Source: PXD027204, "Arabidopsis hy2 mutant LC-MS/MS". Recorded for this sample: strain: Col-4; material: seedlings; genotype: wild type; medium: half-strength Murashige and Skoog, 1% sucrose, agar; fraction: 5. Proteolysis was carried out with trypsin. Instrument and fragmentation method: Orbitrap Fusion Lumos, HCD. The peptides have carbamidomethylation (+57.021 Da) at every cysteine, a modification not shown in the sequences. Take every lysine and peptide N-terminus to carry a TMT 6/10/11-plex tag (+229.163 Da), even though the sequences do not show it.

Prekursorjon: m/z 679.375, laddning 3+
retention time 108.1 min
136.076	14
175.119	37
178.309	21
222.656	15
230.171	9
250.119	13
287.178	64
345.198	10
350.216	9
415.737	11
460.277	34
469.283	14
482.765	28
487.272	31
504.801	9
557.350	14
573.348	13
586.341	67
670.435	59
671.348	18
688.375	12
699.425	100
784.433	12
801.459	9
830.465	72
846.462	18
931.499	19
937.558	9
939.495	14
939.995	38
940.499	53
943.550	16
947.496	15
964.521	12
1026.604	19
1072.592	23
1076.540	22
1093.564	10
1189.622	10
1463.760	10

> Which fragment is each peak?
ion	m/z
y1	175.12
y3++	222.66
y4	573.35
y4++	287.18
y5	688.38
y6	801.46
y7	964.52
y7++	482.77
y8	1093.56
y14++	846.46
b1	345.20
b3	487.27
b4	586.34
b5	699.43
b6	830.47
b7	943.55
b8	1072.59
b11	1463.76
b14++	931.50
y5-NH3	671.35
y6-NH3	784.43
y7-NH3	947.50
y8-NH3	1076.54
y9-NH3	1189.62
imm(Y)	136.08
whole tag	230.17

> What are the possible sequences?
DAAVLMIEYIDEIRR
Conf.: very strong
Not ruled out: none

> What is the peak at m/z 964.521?
The peak at m/z 964.521 is assigned to y7, which represents the last 7 residues (YIDEIRR), charge 1+.

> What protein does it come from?
Diaminopimelate decarboxylase 1, chloroplastic (LYSA1, Q949X7), residues 277 to 291; number of other genes with the same peptide: 4.